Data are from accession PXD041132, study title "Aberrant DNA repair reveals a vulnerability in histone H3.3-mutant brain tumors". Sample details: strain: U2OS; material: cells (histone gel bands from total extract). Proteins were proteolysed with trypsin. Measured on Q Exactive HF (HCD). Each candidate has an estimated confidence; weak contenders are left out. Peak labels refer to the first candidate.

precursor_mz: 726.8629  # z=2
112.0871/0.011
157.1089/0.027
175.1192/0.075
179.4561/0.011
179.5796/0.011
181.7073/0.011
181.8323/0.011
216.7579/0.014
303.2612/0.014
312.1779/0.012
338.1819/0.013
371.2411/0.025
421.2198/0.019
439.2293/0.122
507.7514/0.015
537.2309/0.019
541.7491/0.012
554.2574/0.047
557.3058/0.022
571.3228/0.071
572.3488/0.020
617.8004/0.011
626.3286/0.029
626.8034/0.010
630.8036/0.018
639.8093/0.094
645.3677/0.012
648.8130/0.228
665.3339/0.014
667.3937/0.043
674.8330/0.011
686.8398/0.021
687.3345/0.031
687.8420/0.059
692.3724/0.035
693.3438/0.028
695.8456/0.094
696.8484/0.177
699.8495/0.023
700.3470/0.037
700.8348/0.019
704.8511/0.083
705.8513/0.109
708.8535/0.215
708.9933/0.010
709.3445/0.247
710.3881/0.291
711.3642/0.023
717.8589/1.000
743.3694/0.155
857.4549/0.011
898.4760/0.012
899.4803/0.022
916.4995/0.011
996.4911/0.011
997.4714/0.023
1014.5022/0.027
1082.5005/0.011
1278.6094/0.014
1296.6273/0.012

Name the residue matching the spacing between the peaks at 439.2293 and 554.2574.
A difference of 115.0281 is observed; it matches aspartate (D), residue mass 115.0269.

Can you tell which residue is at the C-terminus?
Arginine, R.

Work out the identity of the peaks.
175.1192	y1 +R
338.1819	y2 +Y
439.2293	y3 +T
554.2574	y4 +D
1082.5005	y9
541.7491	y9++
371.2411	b3 +LTR
557.3058	b5 +GE
743.3694	b7 +AD
899.4803	b8 +R
1014.5022	b9 +D
507.7514	b9++
1278.6094	b11 +TY
639.8093	b11++
157.1089	y1-H2O
421.2198	y3-H2O
537.2309	y4-NH3
996.4911	b9-H2O
997.4714	b9-NH3
630.8036	b11-H2O++
717.8589	precursor-H2O++
112.0871	immonium R-NH3

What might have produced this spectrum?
{"LTRGEADRDTYR": "99%"}

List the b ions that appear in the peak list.
b3, b5, b7, b8, b9 and b11.

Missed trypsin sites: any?
2 (after R3 and R8).